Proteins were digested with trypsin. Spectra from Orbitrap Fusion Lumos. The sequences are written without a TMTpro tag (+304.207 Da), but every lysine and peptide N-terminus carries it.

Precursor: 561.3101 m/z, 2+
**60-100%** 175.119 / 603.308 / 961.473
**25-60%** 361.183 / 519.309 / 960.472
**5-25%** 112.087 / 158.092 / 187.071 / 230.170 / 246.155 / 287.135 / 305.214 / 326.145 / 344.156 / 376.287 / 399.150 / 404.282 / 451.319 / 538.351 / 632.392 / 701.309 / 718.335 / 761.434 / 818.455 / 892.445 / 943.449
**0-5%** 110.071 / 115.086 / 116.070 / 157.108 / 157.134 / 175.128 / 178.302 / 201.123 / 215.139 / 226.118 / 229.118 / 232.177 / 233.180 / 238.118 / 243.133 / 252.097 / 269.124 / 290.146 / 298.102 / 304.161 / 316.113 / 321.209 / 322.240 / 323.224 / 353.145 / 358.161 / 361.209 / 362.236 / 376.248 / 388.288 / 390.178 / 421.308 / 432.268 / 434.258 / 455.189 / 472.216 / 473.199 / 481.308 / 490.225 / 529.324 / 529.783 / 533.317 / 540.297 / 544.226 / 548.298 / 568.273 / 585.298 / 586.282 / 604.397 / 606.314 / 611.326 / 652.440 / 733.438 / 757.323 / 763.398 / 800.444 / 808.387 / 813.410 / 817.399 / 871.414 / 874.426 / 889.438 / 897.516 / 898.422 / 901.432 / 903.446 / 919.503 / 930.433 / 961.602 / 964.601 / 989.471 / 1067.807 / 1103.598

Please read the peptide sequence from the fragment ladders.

Precursor neutral mass is 1120.606 Da (m/z 561.3101, charge state 2+).

y series read C-terminus first; origin at water plus a proton (19.018):
y1 175.119: +156.101 = R
y2 304.161: +129.042 = E
y3 361.183: +57.022 = G
y4 490.225: +129.042 = E
y5 603.308: +113.083 = L/I
y6 718.335: +115.027 = D
Step from the final y ion to the whole peptide (MH+): 403.28 = V with the terminal +304.21

From a start of one proton (1.007), the b ions read from the N-terminal end:
b1 404.282: +403.275 = V with the terminal +304.21
b2 519.309: +115.027 = D
b3 632.392: +113.083 = L/I
b4 761.434: +129.042 = E
b5 818.455: +57.021 = G
From the final b ion to the whole peptide (MH+ minus water): 285.15 = a gap that fits E + R, or V + W (order open)

With a calculated mass of 1120.605 Da, VDLEGER is the matched peptide. Telling L from I takes more than these masses.

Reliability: secure
Assigned peaks: 175.119 y1, 304.161 y2, 361.183 y3, 490.225 y4, 603.308 y5, 718.335 y6, 404.282 b1, 519.309 b2, 632.392 b3, 761.434 b4, 818.455 b5, 157.108 y1-H2O, 158.092 y1-NH3, 287.135 y2-NH3, 344.156 y3-NH3, 472.216 y4-H2O, 473.199 y4-NH3, 585.298 y5-H2O, 586.282 y5-NH3, 701.309 y6-NH3, 800.444 b5-H2O, 376.287 a1, 604.397 a3, 733.438 a4, 187.071 internal EG, 201.123 internal DL-CO, 215.139 internal LE-CO, 229.118 internal DL, 243.133 internal LE, 298.102 internal EGE-H2O, 316.113 internal EGE, 358.161 internal DLE, 112.087 imm. R-NH3, 305.214 tag ion